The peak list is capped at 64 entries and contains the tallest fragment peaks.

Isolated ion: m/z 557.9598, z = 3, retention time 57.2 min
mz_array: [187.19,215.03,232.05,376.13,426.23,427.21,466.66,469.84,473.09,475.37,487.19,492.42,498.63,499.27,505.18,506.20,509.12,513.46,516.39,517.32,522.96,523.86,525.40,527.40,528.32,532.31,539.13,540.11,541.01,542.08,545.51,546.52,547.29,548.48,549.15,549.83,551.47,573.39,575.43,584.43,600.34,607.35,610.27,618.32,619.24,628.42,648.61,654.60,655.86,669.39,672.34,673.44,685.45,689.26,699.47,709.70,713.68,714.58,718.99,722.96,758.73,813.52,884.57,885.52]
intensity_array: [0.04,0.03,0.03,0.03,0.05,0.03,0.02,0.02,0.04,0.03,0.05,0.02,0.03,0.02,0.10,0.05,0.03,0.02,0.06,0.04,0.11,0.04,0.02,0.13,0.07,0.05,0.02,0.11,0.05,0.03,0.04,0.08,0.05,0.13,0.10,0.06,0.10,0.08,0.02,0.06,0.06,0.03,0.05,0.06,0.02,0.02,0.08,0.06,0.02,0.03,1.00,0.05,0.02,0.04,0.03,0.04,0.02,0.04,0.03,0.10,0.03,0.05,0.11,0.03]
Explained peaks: y6-NH3 = 672.34; b5 = 527.40; y9^2+ = 522.96; y13^2+ = 722.96; y4 = 505.18; b12^2+ = 648.61; y5 = 618.32; y6-NH3 isotope = 673.44; y6 = 689.26; y3 = 376.13; y5 isotope = 619.24; b6 = 628.42
Best match: NLEGLTVQQALESNR - 99%
Modified residues: none
Chemical formula: C69H118N22O26
Share of listed intensity explained: 42%
Bonds covered: 7 of 14
Precursor neutral mass: 1670.858 Da

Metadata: The digestion used trypsin. Peptide fragmentation: CID. MS2 resolution: low (0.5 m/z tolerance).